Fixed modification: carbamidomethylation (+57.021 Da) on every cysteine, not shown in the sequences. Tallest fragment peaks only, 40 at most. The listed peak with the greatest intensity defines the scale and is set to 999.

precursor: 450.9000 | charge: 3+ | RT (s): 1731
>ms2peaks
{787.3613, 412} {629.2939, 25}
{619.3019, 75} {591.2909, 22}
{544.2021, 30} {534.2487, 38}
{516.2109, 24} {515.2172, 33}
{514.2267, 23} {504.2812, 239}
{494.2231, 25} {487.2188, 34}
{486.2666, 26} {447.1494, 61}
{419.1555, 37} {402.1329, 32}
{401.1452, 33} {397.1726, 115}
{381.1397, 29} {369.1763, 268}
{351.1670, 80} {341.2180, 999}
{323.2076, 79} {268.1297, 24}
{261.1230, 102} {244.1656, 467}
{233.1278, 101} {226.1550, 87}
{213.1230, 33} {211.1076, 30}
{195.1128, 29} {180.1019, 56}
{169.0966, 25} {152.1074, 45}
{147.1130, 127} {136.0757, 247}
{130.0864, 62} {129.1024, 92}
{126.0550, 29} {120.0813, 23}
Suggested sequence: unidentified
Precursor neutral mass: 1349.678 Da

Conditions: Digestion: trypsin. Peptides were fragmented with HCD and the spectra were recorded on Q Exactive HF.